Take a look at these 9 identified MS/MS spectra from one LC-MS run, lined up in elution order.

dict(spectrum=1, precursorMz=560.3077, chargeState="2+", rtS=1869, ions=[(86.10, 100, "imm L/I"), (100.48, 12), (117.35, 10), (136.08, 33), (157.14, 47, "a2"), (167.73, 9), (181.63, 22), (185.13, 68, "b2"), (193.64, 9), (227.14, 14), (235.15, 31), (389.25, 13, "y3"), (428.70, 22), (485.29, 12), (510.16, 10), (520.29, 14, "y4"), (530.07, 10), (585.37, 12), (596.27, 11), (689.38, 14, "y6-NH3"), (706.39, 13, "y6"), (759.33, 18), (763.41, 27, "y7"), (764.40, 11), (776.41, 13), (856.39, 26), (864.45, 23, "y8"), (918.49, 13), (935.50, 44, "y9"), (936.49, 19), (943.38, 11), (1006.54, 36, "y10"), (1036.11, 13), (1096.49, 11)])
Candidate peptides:
1. IAATGSVMIEK | firm, 99%
PTMs: none
Chemical formula: C48H86N12O16S
Intensity explained: 53%
Bonds covered: 7 of 10
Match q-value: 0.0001
Neutral mass: 1118.601 Da
Residues the ladder does not order: S6-V7, I9-K11

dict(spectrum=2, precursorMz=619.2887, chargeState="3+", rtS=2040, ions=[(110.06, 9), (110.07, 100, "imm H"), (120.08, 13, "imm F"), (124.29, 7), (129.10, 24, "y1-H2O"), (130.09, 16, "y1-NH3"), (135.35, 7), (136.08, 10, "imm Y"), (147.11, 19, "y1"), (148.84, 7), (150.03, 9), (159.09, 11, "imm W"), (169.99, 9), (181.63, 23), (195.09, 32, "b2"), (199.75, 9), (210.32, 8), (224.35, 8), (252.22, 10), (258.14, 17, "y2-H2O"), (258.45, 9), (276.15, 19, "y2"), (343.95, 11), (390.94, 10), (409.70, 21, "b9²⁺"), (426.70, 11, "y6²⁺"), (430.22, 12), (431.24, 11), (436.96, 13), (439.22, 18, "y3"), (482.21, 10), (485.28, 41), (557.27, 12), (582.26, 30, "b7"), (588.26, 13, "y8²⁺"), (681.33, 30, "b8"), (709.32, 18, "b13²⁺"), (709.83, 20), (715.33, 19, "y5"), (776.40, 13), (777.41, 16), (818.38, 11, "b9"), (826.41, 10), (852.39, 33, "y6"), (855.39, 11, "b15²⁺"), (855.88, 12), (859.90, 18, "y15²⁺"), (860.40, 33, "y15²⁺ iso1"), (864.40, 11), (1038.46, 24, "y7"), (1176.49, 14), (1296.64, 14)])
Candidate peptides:
1. HGGSGSVVHWHFEYEK | firm, 99%
PTMs: none
Chemical formula: C85H114N24O24
Intensity explained: 61%
Bonds covered: 10 of 15
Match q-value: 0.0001
Neutral mass: 1854.844 Da
Residues the ladder does not order: G3-V7, F12-E13

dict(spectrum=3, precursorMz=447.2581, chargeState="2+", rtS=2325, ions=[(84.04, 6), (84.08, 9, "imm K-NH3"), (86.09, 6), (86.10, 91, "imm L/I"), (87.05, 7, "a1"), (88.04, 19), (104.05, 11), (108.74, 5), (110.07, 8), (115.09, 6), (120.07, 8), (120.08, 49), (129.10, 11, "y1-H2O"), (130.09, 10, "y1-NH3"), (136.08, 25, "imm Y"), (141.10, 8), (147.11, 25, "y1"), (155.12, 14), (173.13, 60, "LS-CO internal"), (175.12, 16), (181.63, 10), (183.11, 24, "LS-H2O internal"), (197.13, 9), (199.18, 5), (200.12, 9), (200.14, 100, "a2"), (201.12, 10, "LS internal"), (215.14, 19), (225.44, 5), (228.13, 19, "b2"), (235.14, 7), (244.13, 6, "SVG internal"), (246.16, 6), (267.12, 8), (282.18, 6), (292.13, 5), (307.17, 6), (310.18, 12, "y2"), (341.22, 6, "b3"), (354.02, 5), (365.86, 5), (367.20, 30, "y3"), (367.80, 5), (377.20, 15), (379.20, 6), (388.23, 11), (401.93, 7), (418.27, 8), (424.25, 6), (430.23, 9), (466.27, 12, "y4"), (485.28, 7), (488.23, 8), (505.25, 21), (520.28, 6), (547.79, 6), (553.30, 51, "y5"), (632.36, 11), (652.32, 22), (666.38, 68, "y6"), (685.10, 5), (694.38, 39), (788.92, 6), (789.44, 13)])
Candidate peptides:
1. NLLSVGYK | firm, 99%
PTMs: none
Chemical formula: C41H68N10O12
Intensity explained: 55%
Bonds covered: 6 of 7
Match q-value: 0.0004
Neutral mass: 892.502 Da
Residues the ladder does not order: N1-L2

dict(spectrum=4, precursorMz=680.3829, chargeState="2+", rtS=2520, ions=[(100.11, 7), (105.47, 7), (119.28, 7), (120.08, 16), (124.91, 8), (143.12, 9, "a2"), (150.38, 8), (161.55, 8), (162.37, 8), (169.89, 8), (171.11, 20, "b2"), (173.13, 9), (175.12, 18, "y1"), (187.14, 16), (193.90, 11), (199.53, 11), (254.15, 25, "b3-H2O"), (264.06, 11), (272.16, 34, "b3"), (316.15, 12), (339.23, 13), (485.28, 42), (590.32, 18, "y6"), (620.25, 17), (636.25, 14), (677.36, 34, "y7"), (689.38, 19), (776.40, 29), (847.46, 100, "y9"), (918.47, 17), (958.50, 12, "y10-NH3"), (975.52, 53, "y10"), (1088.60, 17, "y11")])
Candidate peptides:
1. VATIQGLSGTGSLR | firm, 99%
PTMs: none
Chemical formula: C57H102N18O20
Intensity explained: 53%
Bonds covered: 7 of 13
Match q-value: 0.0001
Neutral mass: 1358.751 Da
Residues the ladder does not order: V1-A2, G6-L7, G9-L13

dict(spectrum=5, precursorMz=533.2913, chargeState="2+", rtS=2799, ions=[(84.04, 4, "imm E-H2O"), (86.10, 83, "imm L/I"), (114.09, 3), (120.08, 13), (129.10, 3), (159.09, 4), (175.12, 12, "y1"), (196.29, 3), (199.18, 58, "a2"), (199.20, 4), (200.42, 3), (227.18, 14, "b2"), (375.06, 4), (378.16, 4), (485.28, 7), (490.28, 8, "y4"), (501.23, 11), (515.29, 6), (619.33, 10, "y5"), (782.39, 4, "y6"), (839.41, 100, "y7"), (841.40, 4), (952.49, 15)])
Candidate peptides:
1. IIGYEMAIR | firm, 99%
PTMs: none
Chemical formula: C48H80N12O13S
Intensity explained: 78%
Bonds covered: 5 of 8
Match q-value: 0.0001
Neutral mass: 1064.568 Da
Residues the ladder does not order: M6-I8

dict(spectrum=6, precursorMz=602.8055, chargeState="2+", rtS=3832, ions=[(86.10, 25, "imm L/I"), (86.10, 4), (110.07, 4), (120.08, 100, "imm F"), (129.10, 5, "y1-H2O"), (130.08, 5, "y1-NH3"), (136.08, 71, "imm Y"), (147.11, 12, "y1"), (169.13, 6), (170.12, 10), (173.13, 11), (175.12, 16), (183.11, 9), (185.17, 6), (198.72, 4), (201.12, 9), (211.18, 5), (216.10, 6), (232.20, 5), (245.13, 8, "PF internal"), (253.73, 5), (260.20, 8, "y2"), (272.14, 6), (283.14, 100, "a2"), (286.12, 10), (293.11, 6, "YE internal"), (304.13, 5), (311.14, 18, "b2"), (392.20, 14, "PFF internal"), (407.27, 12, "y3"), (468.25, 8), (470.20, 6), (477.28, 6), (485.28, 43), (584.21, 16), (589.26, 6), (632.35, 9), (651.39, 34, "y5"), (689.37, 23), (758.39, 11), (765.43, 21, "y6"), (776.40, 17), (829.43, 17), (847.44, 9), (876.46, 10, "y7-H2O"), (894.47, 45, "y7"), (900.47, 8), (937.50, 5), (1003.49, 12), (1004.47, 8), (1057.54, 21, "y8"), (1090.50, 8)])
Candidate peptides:
1. FYENPFFLK | firm, 99%
PTMs: none
Chemical formula: C62H81N11O14
Intensity explained: 61%
Bonds covered: 7 of 8
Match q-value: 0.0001
Neutral mass: 1203.596 Da
Residues the ladder does not order: P5-F6

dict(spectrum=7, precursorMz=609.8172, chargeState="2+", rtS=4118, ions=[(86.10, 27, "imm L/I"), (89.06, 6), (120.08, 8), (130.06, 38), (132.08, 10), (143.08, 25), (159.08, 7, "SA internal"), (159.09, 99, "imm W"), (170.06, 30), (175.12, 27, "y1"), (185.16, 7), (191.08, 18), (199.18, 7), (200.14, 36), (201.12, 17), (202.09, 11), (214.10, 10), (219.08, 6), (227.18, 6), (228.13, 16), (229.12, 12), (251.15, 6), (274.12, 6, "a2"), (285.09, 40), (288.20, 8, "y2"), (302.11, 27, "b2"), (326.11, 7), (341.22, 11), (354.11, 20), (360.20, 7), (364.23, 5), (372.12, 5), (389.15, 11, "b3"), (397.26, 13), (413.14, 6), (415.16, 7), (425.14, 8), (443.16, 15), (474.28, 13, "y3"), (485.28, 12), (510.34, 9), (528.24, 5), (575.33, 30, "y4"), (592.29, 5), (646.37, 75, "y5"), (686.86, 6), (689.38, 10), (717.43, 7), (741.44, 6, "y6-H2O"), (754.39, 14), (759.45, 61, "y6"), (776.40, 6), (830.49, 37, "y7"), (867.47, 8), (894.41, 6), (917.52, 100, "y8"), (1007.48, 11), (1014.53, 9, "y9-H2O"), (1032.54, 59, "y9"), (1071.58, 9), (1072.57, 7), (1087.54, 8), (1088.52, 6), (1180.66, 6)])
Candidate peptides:
1. WDSALATWLR | firm, 99%
PTMs: none
Chemical formula: C57H83N15O15
Intensity explained: 52%
Bonds covered: 9 of 9
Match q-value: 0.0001
Neutral mass: 1217.620 Da
Residues the ladder does not order: none
Probably mixed in: NILITGAAGFIASHVANR [z=3] - 228.13 -> b2 | 341.22 -> b3 | 360.20 -> y3 | 754.39 -> y7 | 867.47 -> y8

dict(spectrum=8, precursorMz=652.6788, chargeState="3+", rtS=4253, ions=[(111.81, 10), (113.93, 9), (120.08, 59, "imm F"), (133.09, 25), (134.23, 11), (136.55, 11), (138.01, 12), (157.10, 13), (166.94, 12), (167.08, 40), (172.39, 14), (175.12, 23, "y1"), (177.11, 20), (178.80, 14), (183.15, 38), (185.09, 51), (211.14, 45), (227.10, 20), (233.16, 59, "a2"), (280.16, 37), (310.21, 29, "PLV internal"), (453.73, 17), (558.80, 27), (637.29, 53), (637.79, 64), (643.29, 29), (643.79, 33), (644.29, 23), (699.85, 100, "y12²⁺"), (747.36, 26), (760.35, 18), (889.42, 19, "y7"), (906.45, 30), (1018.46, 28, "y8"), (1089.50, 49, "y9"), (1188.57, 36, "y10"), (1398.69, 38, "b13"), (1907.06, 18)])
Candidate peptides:
1. LFPSIPLVAEEDSHFVR | good, 90%
PTMs: none
Chemical formula: C91H138N22O26
Intensity explained: 38%
Bonds covered: 7 of 16
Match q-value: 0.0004
Neutral mass: 1955.015 Da
Residues the ladder does not order: L1-I5, P6-L7, E11-S13, H14-V16

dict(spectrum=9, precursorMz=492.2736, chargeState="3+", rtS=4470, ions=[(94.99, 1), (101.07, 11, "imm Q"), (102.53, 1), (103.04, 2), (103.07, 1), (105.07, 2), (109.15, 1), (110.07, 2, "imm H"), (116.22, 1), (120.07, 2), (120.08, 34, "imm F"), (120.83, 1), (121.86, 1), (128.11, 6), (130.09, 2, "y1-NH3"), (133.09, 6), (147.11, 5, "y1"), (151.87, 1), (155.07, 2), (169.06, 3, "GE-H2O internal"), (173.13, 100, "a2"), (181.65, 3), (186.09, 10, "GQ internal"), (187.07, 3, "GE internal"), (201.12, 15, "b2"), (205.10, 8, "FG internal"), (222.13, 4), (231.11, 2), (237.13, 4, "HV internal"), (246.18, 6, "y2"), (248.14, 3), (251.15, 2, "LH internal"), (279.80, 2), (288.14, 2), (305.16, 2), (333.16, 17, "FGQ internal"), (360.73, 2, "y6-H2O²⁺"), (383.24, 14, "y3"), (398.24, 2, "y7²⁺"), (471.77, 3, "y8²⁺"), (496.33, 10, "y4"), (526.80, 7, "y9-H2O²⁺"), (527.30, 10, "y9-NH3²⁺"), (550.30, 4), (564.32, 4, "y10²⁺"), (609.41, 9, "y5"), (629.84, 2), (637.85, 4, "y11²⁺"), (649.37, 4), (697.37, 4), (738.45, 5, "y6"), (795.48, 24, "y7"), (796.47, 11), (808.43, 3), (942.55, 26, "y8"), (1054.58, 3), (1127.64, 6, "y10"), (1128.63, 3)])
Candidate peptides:
1. SIFGQFGELLHVK | firm, 99%
PTMs: none
Chemical formula: C70H107N17O18
Intensity explained: 81%
Bonds covered: 10 of 12
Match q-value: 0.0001
Neutral mass: 1473.799 Da
Residues the ladder does not order: S1-I2, G4-Q5

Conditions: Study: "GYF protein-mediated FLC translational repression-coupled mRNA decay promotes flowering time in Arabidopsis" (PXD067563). Sample origin: Arabidopsis thaliana. Seedling protein extract pulled down with GFP-Trap agarose, on-bead trypsin digestion, C18 ZipTip desalting, LC-MS/MS on Orbitrap Eclipse. Recorded for this sample: material: seedlings; time: 1 week old; genotype: wild type; treatment: GFP-Trap pull-down; extract: GFP-Trap immunoprecipitate, on-bead digest. Proteins were subjected to digestion with trypsin. Measured on Orbitrap Eclipse (HCD).